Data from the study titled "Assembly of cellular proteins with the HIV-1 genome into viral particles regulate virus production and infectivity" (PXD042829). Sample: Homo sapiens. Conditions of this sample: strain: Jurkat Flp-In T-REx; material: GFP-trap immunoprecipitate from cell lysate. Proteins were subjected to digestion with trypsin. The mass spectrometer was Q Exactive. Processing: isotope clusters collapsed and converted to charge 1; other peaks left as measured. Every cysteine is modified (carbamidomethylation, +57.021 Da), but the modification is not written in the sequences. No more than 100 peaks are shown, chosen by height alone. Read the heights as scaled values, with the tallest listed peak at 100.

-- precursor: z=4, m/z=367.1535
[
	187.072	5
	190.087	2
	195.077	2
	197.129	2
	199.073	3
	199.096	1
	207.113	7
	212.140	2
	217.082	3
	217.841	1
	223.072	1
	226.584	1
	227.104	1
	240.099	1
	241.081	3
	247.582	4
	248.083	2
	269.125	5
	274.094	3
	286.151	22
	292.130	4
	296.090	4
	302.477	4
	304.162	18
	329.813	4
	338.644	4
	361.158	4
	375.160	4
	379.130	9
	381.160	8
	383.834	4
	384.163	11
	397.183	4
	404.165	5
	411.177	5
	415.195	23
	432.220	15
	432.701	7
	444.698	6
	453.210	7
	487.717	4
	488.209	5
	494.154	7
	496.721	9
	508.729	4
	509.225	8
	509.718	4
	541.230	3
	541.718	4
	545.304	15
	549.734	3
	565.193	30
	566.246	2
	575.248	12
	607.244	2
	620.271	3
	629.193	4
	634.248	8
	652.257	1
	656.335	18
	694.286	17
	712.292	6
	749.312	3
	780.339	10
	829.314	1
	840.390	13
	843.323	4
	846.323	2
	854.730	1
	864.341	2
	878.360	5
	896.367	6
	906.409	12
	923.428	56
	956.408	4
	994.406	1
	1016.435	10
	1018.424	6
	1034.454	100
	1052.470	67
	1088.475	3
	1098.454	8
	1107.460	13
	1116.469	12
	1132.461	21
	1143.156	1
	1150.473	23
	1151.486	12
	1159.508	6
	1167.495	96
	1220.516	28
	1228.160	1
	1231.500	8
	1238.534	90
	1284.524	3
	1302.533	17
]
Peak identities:
  207.113 a_2
  286.151 y_2-18
  304.162 y_2
  329.813 y_7(3+)
  415.195 y_3-17
  432.220 y_3
  545.304 y_4
  549.734 y_8-18(2+)
  607.244 y_9-18(2+)
  694.286 y_5-18
  712.292 y_5
  840.390 y_6
  923.428 y_7-64
  1052.470 y_8-64
  1098.454 y_8-18
  1116.469 y_8
  1167.495 y_9-64
  1231.500 y_9
  1238.534 y_10-64
  1284.524 y_10-18
  1302.533 y_10
Interpretation: YADEM(+15.99)KEIQER plus a calcium ion in place of two protons (+37.947 Da), site not determined
Certainty: strong
Organism: Homo sapiens